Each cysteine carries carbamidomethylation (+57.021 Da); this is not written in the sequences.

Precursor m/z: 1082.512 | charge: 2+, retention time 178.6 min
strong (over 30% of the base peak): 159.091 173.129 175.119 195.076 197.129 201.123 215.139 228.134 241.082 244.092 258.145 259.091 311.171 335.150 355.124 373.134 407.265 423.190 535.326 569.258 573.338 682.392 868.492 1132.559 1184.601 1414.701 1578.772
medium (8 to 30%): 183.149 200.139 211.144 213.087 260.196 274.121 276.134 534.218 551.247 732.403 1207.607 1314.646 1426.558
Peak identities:
- 260.196: y2 +LK
- 407.265: y3 +F
- 535.326: y5 +GA
- 682.392: y6 +F
- 868.492: y8 +SV
- 1184.601: y11 +GCV
- 1414.701: y13 +TE
- 259.091: b2 +EE
- 373.134: b3 +N
- 241.082: b2-H2O
- 355.124: b3-H2O
- 569.258: b5-H2O
- 276.134: internal FGA
Call: EENLTYTEGCVSVFGAFLK
Reliability: 99%
Modified residues: only the fixed ones | Chemical formula: C97H146N22O32S | Share of listed intensity explained: 42% | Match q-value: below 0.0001 | Neutral mass: 2163.009 Da | Residues the ladder does not order: L4-Y6, T7-E8, G9-V11, S12-V13, G15-A16, L18-K19

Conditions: The biological source of the sample is Schistosoma mansoni. The sample: material: male head; time: adult, 45 days after mouse infection; sex: male. Digestion of the proteins employed trypsin.